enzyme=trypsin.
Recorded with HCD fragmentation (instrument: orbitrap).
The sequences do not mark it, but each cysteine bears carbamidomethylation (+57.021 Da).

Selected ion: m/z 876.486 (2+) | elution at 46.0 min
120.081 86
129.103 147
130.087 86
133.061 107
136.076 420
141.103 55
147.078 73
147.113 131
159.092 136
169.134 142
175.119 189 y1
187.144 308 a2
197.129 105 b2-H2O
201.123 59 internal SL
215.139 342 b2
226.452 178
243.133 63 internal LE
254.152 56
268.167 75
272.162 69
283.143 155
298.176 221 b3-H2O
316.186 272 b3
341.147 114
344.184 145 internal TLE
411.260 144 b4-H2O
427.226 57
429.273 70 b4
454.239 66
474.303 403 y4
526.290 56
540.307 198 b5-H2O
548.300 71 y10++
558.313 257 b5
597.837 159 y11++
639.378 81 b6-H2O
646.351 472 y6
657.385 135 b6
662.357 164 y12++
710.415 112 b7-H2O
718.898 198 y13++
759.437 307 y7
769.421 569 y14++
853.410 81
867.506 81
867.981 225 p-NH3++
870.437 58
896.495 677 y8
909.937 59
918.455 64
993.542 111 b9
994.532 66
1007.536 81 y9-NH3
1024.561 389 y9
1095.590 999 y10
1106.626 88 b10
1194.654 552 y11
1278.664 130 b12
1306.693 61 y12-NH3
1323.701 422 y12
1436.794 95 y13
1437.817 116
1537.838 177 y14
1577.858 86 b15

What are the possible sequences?
TLTLEVAQHLGDSLVR
ID confidence: secure, 99%

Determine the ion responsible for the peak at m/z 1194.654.
Ion: y11. m/z: 1194.654. Corresponds to the last 11 residues (VAQHLGDSLVR), charge 1+.

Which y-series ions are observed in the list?
y1, y4, y6, y7, y8, y9, y10, y11, y12, y13 and y14.

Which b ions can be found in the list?
b2, b3, b4, b5, b6, b9, b10, b12 and b15.